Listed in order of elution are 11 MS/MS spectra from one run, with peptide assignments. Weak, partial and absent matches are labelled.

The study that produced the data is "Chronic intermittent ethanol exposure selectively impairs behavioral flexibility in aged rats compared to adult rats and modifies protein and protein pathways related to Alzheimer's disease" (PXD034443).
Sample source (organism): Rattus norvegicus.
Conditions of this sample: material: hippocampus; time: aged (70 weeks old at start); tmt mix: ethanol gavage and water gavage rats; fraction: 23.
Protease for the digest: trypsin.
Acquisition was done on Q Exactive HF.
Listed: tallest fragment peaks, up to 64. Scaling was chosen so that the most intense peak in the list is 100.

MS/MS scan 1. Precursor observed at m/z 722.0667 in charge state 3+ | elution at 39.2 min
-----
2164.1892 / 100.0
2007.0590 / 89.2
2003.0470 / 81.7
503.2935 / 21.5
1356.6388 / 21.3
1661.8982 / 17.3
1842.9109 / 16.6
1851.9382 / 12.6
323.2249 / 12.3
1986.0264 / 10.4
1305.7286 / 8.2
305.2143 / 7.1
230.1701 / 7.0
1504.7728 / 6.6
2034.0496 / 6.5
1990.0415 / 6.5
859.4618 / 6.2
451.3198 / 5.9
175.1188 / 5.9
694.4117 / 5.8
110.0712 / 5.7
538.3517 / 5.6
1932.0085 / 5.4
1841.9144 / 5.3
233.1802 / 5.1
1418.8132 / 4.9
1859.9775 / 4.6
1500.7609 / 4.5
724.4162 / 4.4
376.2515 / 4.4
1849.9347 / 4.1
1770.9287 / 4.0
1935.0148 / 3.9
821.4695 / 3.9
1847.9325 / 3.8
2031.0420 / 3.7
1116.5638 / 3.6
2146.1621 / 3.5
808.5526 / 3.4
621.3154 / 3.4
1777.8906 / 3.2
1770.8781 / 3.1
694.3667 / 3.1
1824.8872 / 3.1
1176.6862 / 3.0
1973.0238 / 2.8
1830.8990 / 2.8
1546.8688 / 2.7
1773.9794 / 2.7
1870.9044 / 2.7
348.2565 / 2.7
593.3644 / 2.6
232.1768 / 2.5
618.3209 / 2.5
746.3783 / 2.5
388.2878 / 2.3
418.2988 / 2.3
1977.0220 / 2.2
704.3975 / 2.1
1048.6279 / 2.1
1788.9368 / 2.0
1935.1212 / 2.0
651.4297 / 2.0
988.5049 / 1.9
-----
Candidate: [TMTpro]-AK[TMTpro]E[Dehydrated]EQELQDIQSR (confidence 45%); or [TMTpro]-AK[TMTpro]EE[Dehydrated]QELQDIQSR (confidence 45%)
Peak labels (best match):
175.1188 → y1
305.2143 → whole tag
348.2565 → a1
376.2515 → b1
503.2935 → y4
618.3209 → y5
746.3783 → y6
808.5526 → b2
859.4618 → y7
988.5049 → y8
1048.6279 → b4
1116.5638 → y9
1176.6862 → b5
1305.7286 → b6
1356.6388 → y11
1418.8132 → b7
1546.8688 → b8
1661.8982 → b9
1770.9287 → y12-H2O
1788.9368 → y12
2164.1892 → parent

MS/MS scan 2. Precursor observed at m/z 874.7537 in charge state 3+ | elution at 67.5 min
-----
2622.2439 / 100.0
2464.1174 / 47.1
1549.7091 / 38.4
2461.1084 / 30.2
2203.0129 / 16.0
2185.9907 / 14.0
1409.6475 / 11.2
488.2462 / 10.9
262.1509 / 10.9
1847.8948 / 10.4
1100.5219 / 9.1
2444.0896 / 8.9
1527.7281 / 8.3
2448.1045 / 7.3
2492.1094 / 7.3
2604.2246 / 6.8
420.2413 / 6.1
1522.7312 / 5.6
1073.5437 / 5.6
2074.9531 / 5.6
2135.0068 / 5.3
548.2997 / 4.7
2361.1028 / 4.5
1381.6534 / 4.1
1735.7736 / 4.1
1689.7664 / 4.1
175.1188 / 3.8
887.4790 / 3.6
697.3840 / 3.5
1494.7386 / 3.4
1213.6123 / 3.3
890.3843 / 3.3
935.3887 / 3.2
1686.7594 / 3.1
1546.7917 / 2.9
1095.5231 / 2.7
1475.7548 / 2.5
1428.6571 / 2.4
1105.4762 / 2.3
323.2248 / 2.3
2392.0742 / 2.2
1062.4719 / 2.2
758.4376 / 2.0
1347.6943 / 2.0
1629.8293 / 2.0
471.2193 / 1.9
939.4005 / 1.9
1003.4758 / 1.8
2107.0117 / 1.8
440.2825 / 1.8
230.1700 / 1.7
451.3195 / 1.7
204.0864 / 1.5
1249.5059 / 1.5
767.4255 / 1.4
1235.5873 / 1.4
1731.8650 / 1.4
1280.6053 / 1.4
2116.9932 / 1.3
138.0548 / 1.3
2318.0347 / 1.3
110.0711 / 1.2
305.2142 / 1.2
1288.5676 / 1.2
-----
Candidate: [TMTpro]-DQPLEADGQELPLDASEPESR, carrying a sodium ion in place of a proton (+21.982 Da) at an undetermined site (confidence 90%)
Peak labels:
175.1188 → y1
262.1509 → y2
305.2142 → whole tag
420.2413 → b1
471.2193 → y4-NH3
488.2462 → y4
548.2997 → b2
758.4376 → b4
887.4790 → b5
890.3843 → y8
1003.4758 → y9
1095.5231 → b7
1100.5219 → y10
1213.6123 → y11
1280.6053 → b9
1381.6534 → a10
1409.6475 → b10
1494.7386 → a11
1522.7312 → b11
1527.7281 → y14
1735.7736 → y16
1847.8948 → b14
2074.9531 → y19
2107.0117 → a17
2116.9932 → b17-H2O
2135.0068 → b17
2185.9907 → y20-NH3
2203.0129 → y20
2361.1028 → b19
2622.2439 → parent

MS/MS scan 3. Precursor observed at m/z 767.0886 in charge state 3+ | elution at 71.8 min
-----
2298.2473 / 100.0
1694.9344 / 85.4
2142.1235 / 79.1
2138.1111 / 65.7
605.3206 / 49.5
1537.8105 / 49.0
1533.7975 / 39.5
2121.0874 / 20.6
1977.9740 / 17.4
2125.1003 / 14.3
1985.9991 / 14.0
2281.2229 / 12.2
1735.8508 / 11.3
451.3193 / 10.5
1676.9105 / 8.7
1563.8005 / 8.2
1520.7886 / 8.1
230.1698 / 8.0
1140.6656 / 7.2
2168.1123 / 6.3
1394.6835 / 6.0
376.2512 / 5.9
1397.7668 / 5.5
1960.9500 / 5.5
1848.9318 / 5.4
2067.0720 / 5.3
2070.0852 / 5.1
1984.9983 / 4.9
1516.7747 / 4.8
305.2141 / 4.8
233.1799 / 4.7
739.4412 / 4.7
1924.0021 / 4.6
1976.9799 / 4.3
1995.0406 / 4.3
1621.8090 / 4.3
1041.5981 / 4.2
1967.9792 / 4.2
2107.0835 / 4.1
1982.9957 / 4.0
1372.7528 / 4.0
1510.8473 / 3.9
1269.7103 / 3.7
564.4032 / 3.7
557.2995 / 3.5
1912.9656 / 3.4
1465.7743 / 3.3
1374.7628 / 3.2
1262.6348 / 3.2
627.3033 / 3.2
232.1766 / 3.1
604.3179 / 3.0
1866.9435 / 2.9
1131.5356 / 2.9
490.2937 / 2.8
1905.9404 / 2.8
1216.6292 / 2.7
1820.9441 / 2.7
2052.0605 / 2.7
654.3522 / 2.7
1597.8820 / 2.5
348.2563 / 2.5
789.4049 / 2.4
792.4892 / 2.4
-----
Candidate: unidentified

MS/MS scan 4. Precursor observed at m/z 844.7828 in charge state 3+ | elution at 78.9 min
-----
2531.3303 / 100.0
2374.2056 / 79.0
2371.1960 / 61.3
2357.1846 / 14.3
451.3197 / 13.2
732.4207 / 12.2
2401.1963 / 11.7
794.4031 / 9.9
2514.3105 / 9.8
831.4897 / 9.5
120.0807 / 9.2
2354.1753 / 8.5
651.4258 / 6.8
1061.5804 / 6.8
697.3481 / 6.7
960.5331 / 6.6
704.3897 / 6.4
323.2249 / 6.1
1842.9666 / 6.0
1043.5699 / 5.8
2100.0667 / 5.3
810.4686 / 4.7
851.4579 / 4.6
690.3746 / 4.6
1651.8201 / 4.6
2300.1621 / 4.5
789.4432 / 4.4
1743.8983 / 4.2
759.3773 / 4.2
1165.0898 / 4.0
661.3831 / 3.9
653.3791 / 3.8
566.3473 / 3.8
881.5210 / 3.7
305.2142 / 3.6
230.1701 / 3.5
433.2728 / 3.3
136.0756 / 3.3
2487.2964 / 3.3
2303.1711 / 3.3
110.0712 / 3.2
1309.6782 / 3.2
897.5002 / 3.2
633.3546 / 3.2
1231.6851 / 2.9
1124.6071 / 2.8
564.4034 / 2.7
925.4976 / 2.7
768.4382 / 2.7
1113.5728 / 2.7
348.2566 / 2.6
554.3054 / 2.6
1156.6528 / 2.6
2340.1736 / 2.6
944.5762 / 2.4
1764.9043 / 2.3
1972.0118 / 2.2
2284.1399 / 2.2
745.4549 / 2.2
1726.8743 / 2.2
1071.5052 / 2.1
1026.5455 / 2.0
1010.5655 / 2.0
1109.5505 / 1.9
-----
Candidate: no confident match

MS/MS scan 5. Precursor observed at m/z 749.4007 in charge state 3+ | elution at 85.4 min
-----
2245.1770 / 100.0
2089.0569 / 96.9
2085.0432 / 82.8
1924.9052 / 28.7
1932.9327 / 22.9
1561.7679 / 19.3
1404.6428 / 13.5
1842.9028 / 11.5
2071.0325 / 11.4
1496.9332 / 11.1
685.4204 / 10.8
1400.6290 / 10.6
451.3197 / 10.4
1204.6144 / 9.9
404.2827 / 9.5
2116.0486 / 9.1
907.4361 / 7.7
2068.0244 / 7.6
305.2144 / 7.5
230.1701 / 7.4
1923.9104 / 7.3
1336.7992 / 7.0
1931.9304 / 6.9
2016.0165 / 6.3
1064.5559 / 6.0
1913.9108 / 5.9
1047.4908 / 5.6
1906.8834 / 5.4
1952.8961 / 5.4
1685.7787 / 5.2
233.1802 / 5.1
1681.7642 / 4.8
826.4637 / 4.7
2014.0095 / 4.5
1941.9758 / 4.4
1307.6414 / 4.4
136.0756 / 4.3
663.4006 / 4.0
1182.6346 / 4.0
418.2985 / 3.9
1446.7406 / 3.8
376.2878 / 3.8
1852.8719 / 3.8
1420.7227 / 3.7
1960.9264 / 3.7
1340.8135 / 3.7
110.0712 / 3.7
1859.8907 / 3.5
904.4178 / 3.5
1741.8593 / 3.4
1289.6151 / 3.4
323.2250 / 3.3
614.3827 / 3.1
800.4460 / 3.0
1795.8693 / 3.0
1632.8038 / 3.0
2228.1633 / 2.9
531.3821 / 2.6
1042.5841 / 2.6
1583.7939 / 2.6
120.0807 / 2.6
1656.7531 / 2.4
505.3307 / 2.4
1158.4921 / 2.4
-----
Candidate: [TMTpro]-VTSAYLQDIEDAYK[TMTpro], carrying a sodium ion in place of a proton (+21.982 Da) at an undetermined site (confidence 90%)
Peak labels:
136.0756 → imm Y
305.2144 → whole tag
376.2878 → a1
404.2827 → b1
451.3197 → y1
505.3307 → b2
614.3827 → y2
663.4006 → b4
685.4204 → y3
800.4460 → y4
826.4637 → b5
1204.6144 → b8
1307.6414 → y8
1420.7227 → y9
1446.7406 → b10
1561.7679 → b11
1583.7939 → y10
1632.8038 → b12
1741.8593 → y12
1795.8693 → b13
1842.9028 → y13

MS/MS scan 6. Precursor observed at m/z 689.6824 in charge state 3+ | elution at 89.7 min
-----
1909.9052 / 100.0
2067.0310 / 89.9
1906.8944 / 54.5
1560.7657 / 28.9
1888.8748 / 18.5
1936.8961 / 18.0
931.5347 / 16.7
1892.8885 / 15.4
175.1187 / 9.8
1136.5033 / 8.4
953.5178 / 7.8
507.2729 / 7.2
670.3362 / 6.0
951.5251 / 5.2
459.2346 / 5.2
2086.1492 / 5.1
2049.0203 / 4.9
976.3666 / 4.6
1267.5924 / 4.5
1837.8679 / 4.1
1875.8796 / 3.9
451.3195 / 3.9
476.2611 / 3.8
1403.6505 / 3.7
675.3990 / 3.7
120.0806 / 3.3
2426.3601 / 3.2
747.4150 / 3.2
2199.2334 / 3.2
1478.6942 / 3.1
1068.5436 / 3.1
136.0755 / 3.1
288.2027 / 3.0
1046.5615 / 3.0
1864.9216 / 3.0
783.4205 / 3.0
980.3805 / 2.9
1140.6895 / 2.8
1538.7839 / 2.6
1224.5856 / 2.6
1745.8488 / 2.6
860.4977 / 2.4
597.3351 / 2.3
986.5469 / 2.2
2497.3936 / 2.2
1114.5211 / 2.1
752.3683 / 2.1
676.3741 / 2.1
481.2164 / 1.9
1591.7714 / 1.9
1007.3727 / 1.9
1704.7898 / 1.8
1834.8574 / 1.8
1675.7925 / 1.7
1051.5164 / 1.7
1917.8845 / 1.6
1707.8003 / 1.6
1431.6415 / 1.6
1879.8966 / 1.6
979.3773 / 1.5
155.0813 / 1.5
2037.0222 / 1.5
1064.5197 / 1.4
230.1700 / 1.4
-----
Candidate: [TMTpro]-SDYISEDALASLPGFR plus a sodium ion in place of a proton (+21.982 Da), site not determined (confidence 90%)
Peak labels:
120.0806 → imm F
136.0755 → imm Y
175.1187 → y1
459.2346 → y4-NH3
476.2611 → y4
507.2729 → b2
670.3362 → b3
676.3741 → y6
747.4150 → y7
783.4205 → b4
860.4977 → y8
931.5347 → y9
1051.5164 → y10-NH3
1068.5436 → y10
1136.5033 → b7
1267.5924 → y12-NH3
1478.6942 → b11
1560.7657 → y14
1591.7714 → b12
1675.7925 → y15
1745.8488 → b14
2067.0310 → parent

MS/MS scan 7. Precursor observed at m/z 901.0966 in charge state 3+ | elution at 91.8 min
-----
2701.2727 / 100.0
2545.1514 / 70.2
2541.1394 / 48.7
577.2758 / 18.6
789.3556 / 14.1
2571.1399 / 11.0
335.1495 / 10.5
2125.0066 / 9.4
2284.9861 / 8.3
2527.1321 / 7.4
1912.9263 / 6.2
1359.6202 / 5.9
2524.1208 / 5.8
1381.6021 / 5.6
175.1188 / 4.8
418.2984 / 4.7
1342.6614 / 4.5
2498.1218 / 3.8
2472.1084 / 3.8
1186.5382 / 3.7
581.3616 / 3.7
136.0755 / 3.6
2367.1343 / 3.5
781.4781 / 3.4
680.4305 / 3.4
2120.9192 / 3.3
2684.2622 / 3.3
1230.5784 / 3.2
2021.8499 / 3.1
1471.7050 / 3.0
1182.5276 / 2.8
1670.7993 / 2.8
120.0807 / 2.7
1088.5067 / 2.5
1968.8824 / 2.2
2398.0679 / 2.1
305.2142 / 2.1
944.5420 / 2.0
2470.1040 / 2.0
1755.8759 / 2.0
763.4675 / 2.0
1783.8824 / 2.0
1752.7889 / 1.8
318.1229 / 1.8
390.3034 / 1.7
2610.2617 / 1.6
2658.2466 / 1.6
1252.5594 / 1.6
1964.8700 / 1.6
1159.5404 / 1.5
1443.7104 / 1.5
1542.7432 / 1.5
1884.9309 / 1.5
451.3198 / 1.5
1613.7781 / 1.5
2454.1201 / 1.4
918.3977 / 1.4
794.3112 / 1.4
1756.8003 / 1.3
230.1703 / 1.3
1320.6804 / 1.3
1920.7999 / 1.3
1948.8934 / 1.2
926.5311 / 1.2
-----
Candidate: [TMTpro]-LYVTYFGGDEAAGLEPDLEC[Carbamidomethyl]R plus a sodium ion in place of a proton (+21.982 Da), site not determined (confidence 90%)
Peak labels:
120.0807 → imm F
136.0755 → imm Y
175.1188 → y1
305.2142 → whole tag
318.1229 → y2-NH3
335.1495 → y2
390.3034 → a1
418.2984 → b1
577.2758 → y4
581.3616 → b2
680.4305 → b3
763.4675 → b4-H2O
781.4781 → b4
789.3556 → y6
918.3977 → y7
926.5311 → b5-H2O
944.5420 → b5
1088.5067 → y9
1159.5404 → y10
1230.5784 → y11
1342.6614 → b9
1359.6202 → y12
1443.7104 → a10
1471.7050 → b10
1542.7432 → b11
1613.7781 → b12
1670.7993 → b13
1783.8824 → b14
1884.9309 → a15
1912.9263 → b15
1920.7999 → y17
2021.8499 → y18
2120.9192 → y19
2125.0066 → b17
2367.1343 → b19
2701.2727 → parent

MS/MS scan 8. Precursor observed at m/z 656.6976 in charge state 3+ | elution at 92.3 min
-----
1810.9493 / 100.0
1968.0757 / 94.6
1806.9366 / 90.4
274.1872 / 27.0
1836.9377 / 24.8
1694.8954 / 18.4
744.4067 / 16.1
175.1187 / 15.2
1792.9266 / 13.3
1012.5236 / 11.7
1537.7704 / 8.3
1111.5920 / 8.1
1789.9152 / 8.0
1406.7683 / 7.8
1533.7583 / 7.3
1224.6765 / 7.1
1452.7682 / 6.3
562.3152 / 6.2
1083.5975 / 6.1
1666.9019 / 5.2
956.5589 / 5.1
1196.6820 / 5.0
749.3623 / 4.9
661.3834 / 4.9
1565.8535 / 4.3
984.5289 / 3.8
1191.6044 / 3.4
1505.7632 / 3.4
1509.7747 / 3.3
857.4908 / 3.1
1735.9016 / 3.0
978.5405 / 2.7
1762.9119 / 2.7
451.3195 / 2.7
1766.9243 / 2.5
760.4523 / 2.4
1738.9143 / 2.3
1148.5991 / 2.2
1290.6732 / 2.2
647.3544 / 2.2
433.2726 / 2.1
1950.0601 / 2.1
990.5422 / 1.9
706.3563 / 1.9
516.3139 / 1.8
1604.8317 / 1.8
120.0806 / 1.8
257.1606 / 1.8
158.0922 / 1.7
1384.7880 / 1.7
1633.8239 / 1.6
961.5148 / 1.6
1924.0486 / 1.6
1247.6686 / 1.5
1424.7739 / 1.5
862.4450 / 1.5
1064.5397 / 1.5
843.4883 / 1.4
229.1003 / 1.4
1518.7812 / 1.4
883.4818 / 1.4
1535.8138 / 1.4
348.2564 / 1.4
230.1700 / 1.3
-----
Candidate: [TMTpro]-QEVVTEVIPMLEVR with a sodium ion in place of a proton (+21.982 Da); the site is not settled (confidence 90%)
Peak labels:
158.0922 → y1-NH3
175.1187 → y1
257.1606 → y2-NH3
274.1872 → y2
433.2726 → b1
516.3139 → y4
562.3152 → b2
647.3544 → y5
661.3834 → b3
744.4067 → y6
760.4523 → b4
843.4883 → b5-H2O
857.4908 → y7
956.5589 → y8
984.5289 → a6
1012.5236 → b6
1083.5975 → a7
1111.5920 → b7
1191.6044 → y10-NH3
1196.6820 → a8
1224.6765 → b8
1290.6732 → y11-NH3
1406.7683 → y12
1424.7739 → a10
1452.7682 → b10
1518.7812 → y13-NH3
1535.8138 → y13
1565.8535 → b11
1666.9019 → a12
1694.8954 → b12
1968.0757 → parent

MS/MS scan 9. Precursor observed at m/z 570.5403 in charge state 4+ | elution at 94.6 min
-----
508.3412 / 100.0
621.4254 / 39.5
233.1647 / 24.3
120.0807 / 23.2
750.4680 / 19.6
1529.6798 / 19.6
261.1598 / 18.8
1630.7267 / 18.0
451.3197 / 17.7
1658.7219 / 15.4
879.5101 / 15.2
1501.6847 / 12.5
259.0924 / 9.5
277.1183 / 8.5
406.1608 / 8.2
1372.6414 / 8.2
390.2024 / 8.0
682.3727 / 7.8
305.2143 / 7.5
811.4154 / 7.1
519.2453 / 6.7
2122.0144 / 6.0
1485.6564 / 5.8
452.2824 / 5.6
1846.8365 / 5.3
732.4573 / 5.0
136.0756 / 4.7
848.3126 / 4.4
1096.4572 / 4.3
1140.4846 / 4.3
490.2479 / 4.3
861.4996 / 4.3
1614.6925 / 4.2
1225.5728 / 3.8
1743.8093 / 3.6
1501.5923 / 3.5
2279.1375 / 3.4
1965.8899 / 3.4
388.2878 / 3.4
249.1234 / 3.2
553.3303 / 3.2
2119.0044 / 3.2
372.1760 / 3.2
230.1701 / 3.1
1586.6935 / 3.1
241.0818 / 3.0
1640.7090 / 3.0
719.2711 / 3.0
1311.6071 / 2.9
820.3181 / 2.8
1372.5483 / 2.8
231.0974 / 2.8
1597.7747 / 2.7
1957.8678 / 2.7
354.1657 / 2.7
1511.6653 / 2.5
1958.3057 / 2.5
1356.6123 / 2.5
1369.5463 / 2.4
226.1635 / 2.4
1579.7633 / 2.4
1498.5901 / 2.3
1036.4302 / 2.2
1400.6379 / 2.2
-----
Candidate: [TMTpro]-FTEEYQLFEELGK[TMTpro] and a calcium ion in place of two protons (+37.947 Da), position not fixed by the fragments (confidence 90%)
Peak labels:
120.0807 → imm F
136.0756 → imm Y
226.1635 → y1++
231.0974 → internal-TE
233.1647 → internal-LF-CO
241.0818 → internal-EE-H2O
249.1234 → internal-FE-CO
259.0924 → internal-EE
261.1598 → internal-LF
277.1183 → internal-FE
305.2143 → whole tag
354.1657 → internal-EEL-H2O
372.1760 → internal-EEL
390.2024 → internal-LFE
406.1608 → internal-FEE
451.3197 → y1
452.2824 → b1
508.3412 → y2
519.2453 → internal-LFEE
553.3303 → b2
621.4254 → y3
682.3727 → b3
732.4573 → y4-H2O
750.4680 → y4
861.4996 → y5-H2O
879.5101 → y5
1140.4846 → b6
1372.6414 → a8
1400.6379 → b8
1501.6847 → a9
1511.6653 → b9-H2O
1529.6798 → b9
1579.7633 → y10-H2O
1597.7747 → y10
1630.7267 → a10
1640.7090 → b10-H2O
1658.7219 → b10
2279.1375 → parent

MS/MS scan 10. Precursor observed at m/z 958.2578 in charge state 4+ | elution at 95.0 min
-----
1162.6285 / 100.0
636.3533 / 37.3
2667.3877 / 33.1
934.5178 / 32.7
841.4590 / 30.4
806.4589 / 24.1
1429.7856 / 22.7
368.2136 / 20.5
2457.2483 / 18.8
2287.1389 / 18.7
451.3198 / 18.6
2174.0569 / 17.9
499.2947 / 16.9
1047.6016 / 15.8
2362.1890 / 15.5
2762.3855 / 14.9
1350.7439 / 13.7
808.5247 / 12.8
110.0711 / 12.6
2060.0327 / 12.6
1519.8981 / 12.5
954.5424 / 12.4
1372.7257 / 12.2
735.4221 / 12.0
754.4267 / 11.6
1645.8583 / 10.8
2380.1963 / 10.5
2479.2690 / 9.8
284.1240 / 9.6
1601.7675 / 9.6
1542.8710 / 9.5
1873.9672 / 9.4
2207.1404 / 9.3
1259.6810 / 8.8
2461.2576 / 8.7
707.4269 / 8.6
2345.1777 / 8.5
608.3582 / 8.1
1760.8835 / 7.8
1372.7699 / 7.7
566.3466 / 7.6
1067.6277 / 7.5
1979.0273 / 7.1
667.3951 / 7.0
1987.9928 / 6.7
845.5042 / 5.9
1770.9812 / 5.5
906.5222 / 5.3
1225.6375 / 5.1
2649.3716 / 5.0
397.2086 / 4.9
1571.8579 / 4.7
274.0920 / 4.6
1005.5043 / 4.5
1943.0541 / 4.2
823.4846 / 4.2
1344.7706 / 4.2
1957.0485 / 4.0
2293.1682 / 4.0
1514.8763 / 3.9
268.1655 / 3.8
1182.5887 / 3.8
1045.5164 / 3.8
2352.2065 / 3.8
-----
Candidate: [TMTpro]-GHHVAQLDPLGILDADLDSSVPADIISSTDK[TMTpro] and a sodium ion in place of a proton (+21.982 Da), position not fixed by the fragments (confidence 90%)
Peak labels:
110.0711 → imm H
268.1655 → internal-PLG
284.1240 → internal-PAD
368.2136 → b4++
397.2086 → internal-PADI
451.3198 → y1
499.2947 → b2
566.3466 → y2
608.3582 → a3
636.3533 → b3
667.3951 → y3
707.4269 → a4
735.4221 → b4
754.4267 → y4
806.4589 → b5
841.4590 → y5
906.5222 → a6
934.5178 → b6
954.5424 → y6
1047.6016 → b7
1067.6277 → y7
1162.6285 → b8
1182.5887 → b20-NH3++
1259.6810 → b9
1344.7706 → a10
1350.7439 → y10
1372.7699 → b10
1429.7856 → b11
1514.8763 → a12
1542.8710 → b12
1760.8835 → y14
1770.9812 → b14
1873.9672 → y15
1957.0485 → b16
2060.0327 → y17
2207.1404 → b18

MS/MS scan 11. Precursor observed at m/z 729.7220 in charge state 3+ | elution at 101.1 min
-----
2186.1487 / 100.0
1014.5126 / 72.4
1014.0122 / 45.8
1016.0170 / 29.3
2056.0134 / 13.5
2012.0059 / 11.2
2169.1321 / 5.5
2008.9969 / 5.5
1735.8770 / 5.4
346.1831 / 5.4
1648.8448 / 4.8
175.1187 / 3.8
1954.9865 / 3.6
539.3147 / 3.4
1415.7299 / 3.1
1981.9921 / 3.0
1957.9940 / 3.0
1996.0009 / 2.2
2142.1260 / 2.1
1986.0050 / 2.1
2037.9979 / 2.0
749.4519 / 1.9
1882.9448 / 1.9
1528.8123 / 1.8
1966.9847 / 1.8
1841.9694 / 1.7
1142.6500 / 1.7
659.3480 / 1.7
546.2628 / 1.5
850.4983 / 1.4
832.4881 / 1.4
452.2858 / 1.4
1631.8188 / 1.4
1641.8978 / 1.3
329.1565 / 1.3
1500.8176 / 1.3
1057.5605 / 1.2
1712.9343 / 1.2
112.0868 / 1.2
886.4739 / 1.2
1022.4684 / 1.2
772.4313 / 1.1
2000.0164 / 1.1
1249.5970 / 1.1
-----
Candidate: no reliable match